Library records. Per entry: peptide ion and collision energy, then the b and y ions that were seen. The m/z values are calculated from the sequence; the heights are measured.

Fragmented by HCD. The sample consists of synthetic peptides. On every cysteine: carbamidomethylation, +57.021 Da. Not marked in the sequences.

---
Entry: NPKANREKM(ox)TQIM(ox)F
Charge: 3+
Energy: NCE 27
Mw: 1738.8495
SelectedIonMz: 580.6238
mz_values: [166.086, 212.103, 313.122, 340.198, 405.714, 411.235, 426.206, 469.762, 543.280, 593.803, 657.833, 700.837, 714.375, 764.884, 787.893, 813.411]
intensity_values: [50, 7, 78, 6, 3, 3, 7, 3, 15, 4, 50, 22, 100, 29, 35, 12]
label: ["y1", "b2", "y2", "b3", "b7^2", "b4", "y3", "b8^2", "b9^2", "b10^2", "b11^2", "y11^2", "b12^2", "y12^2", "b13^2", "y13^2"]

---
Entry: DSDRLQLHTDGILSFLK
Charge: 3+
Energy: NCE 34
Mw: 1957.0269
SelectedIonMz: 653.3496
mz_values: [147.113, 203.066, 260.197, 358.172, 407.265, 474.194, 483.244, 494.297, 533.767, 565.814, 587.278, 591.281, 607.381, 619.792, 676.334, 715.337, 732.876, 776.392, 828.421, 849.926, 892.514, 906.468, 965.480, 993.562, 1130.620, 1181.555, 1238.576]
intensity_values: [66, 4, 30, 6, 9, 3, 25, 16, 23, 13, 5, 32, 16, 100, 65, 39, 38, 27, 68, 9, 23, 4, 16, 38, 5, 5, 5]
label: ["y1", "b2", "y2", "b6^2", "y3", "b4", "b8^2", "y4", "b9^2", "y10^2", "b5", "b10^2", "y5", "b11^2", "b12^2", "b6", "b13^2", "b14^2", "b7", "b15^2", "y8", "b16^2", "b8", "y9", "y10", "b10", "b11"]

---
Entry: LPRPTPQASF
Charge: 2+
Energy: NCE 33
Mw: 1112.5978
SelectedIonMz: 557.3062
mz_values: [166.086, 211.144, 253.118, 283.176, 324.155, 331.703, 367.245, 395.732, 431.251, 474.767, 500.764, 549.267, 565.346, 662.398, 747.367, 790.457, 861.494, 903.468, 948.526, 1000.521]
intensity_values: [100, 2, 87, 5, 4, 6, 20, 61, 35, 9, 2, 15, 84, 3, 3, 92, 77, 7, 25, 8]
label: ["y1", "b2", "y2", "b5^2", "y3", "b6^2", "b3", "b7^2", "b8^2", "b9^2", "y9^2", "y5", "b5", "b6", "y7", "b7", "b8", "y8", "b9", "y9"]

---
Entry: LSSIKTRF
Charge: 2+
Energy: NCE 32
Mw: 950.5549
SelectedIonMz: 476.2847
mz_values: [166.086, 201.123, 276.169, 288.155, 322.187, 332.711, 376.227, 393.745, 419.743, 423.235, 551.330, 630.382, 664.414, 751.446, 838.478]
intensity_values: [6, 25, 9, 6, 5, 9, 50, 8, 100, 36, 97, 2, 36, 71, 67]
label: ["y1", "b2", "y4^2", "b3", "y2", "y5^2", "y6^2", "b7^2", "y7^2", "y3", "y4", "b6", "y5", "y6", "y7"]

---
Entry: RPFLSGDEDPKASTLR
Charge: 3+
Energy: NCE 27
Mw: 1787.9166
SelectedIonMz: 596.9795
mz_values: [338.211, 386.737, 476.283, 508.772, 547.320, 675.415, 773.394, 1017.464]
intensity_values: [3, 100, 3, 8, 12, 2, 5, 22]
label: ["y6^2", "y7^2", "y4", "y9^2", "y5", "y6", "b7", "b9"]

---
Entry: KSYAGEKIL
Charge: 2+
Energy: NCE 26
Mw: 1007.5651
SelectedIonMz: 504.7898
mz_values: [132.102, 216.134, 245.186, 373.281, 379.198, 382.701, 439.243, 450.235, 507.256, 559.345, 630.382, 636.299, 764.394, 793.445, 877.478, 880.477]
intensity_values: [11, 10, 24, 7, 3, 9, 100, 8, 3, 11, 11, 29, 78, 19, 15, 44]
label: ["y1", "b2", "y2", "y3", "b3", "b7^2", "b8^2", "b4", "b5", "y5", "y6", "b6", "b7", "y7", "b8", "y8"]

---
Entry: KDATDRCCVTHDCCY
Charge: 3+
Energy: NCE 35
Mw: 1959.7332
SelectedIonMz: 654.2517
mz_values: [182.081, 244.129, 315.166, 342.112, 344.175, 502.142, 504.205, 553.740, 604.263, 617.169, 672.793, 715.757, 730.306, 754.228, 773.271, 810.322, 823.794, 855.276, 859.313, 890.337, 916.826, 954.344, 1106.472, 1207.519]
intensity_values: [43, 17, 6, 100, 3, 30, 7, 9, 13, 6, 22, 10, 52, 23, 6, 20, 9, 14, 36, 6, 65, 1, 3, 3]
label: ["y1", "b2", "b3", "y2", "b6^2", "y3", "b8^2", "b9^2", "b10^2", "y4", "b11^2", "y10^2", "b12^2", "y5", "y11^2", "b13^2", "y12^2", "y6", "y13^2", "b14^2", "y14^2", "y7", "b9", "b10"]

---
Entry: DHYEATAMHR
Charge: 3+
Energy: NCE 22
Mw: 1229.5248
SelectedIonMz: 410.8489
mz_values: [156.593, 175.119, 222.113, 253.093, 257.631, 308.155, 312.178, 343.674, 359.146, 408.195, 416.156, 443.218, 489.727, 514.255, 545.199, 558.256, 615.303, 616.236, 686.340, 717.284, 788.321, 919.361]
intensity_values: [14, 18, 22, 57, 33, 23, 57, 6, 16, 5, 13, 94, 42, 100, 34, 8, 17, 56, 16, 24, 10, 6]
label: ["y2^2", "y1", "y3^2", "b2", "y4^2", "y5^2", "y2", "y6^2", "b6^2", "y7^2", "b3", "y3", "y8^2", "y4", "b4", "y9^2", "y5", "b5", "y6", "b6", "b7", "b8"]

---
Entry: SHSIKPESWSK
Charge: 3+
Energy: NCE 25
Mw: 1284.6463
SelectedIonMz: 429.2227
mz_values: [147.113, 225.098, 234.145, 312.130, 325.685, 367.179, 390.206, 420.224, 425.214, 431.227, 433.722, 487.769, 507.256, 526.762, 531.285, 553.309, 570.278, 599.814, 636.299, 733.352, 861.446, 866.437]
intensity_values: [11, 88, 7, 15, 4, 46, 3, 3, 9, 27, 1, 5, 14, 6, 100, 5, 7, 4, 9, 58, 9, 1]
label: ["y1", "b2", "y2", "b3", "b6^2", "y6^2", "b7^2", "y3", "b4", "y7^2", "b8^2", "y8^2", "y4", "b9^2", "y9^2", "b5", "b10^2", "y10^2", "y5", "y6", "y7", "b8"]

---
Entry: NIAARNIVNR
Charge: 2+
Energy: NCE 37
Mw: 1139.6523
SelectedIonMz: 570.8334
mz_values: [175.119, 228.134, 289.162, 299.171, 370.208, 388.230, 457.270, 501.314, 513.812, 526.310, 615.357, 640.353, 753.437, 852.505, 966.548]
intensity_values: [100, 71, 16, 24, 5, 21, 14, 14, 7, 17, 47, 24, 22, 38, 50]
label: ["y1", "b2", "y2", "b3", "b4", "y3", "y8^2", "y4", "y9^2", "b5", "y5", "b6", "b7", "b8", "b9"]